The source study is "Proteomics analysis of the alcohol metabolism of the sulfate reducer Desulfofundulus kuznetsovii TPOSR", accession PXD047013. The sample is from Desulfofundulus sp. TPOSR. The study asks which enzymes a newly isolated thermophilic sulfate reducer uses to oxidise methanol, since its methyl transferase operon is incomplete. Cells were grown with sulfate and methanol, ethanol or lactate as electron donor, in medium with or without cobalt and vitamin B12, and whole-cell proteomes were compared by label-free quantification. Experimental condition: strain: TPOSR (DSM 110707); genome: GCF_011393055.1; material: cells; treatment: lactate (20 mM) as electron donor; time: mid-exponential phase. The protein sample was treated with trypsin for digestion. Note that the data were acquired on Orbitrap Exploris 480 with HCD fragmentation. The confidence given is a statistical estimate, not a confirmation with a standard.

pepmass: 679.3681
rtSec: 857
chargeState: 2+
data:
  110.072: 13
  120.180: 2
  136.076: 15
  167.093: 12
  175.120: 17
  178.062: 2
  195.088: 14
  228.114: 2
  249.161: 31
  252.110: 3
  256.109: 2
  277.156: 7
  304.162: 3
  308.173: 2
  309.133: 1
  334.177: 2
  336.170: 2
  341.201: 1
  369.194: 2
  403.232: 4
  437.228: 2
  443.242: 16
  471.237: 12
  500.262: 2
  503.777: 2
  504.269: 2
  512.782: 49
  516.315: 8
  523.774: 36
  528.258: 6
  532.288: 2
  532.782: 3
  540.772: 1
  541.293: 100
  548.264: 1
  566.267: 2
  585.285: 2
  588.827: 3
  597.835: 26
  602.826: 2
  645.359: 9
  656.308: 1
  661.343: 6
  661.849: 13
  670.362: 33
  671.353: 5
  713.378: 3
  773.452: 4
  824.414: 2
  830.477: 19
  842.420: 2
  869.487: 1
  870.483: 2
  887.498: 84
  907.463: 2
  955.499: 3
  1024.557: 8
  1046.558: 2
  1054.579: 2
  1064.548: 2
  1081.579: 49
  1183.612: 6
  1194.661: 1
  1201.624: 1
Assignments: y1 +R 175.120, y2 +E 304.162, y3 +V 403.232, y4 +I 516.315, y5 +E 645.359, y6 +K 773.452, y7 +G 830.477, y8 +G 887.498, y9 +H 1024.557, y9++ 512.782, y10 +G 1081.579, y10++ 541.293, y11 +I 1194.661, y11++ 597.835, b2 +YI 277.156, b3 +G 334.177, b4 +H 471.237, b5 +G 528.258, b6 +G 585.285, b7 +K 713.378, b8 +E 842.420, b9 +I 955.499, b10 +V 1054.579, b11 +E 1183.612, y8-H2O 869.487, y9-H2O++ 503.777, y9-NH3++ 504.269, y10-NH3 1064.548, y10-H2O++ 532.288, y10-NH3++ 532.782, y11-H2O++ 588.827, b8-H2O 824.414, a2 249.161, a4 443.242, a5 500.262, parent-H2O++ 670.362, internal-GH-CO 167.093, internal-GH 195.088, internal-GHG 252.110, internal-IGH 308.173, internal-GHGG 309.133, imm(H) 110.072, imm(Y) 136.076
Assignment: YIGHGGKEIVER
Estimated confidence: confident
Molecular formula: C60H96N18O18; Intensity explained: 87%; Bonds covered: 11 of 11; Precursor neutral mass: 1356.722 Da; Termini: one end was not made by the enzyme